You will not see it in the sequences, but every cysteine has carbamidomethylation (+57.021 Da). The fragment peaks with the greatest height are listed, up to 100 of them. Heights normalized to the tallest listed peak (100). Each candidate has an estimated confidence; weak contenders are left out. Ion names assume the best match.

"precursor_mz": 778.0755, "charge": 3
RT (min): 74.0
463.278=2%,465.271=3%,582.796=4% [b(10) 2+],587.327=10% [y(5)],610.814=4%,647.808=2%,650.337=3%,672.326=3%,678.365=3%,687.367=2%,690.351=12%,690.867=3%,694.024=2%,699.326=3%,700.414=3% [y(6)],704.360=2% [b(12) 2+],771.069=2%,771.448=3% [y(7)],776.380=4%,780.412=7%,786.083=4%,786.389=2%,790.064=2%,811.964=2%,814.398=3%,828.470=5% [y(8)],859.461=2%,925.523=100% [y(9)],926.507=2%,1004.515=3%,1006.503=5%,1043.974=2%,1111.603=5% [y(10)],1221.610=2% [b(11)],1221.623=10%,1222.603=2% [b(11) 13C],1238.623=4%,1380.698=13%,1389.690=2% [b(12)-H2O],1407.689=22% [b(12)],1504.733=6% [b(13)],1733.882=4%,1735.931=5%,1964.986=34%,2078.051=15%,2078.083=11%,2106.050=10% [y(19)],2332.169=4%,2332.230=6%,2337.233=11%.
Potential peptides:
* LLVDIHEQSEGWPGAINQVAR (90%)
PTMs: none
Formula: C103H162N30O32
Precursor mass error: +3.2 ppm
Matched intensity: 47%
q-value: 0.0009
Neutral mass: 2331.205 Da
Cleavage: one end was not made by the enzyme
Residues the ladder does not order: V3-E10, N17-R21

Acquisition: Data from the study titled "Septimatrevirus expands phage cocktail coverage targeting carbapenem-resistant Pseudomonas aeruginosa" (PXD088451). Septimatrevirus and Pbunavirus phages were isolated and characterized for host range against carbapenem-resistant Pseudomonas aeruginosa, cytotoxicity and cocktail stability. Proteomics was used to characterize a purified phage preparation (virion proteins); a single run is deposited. Protease used: trypsin. What were the spectra measured on? timsTOF HT.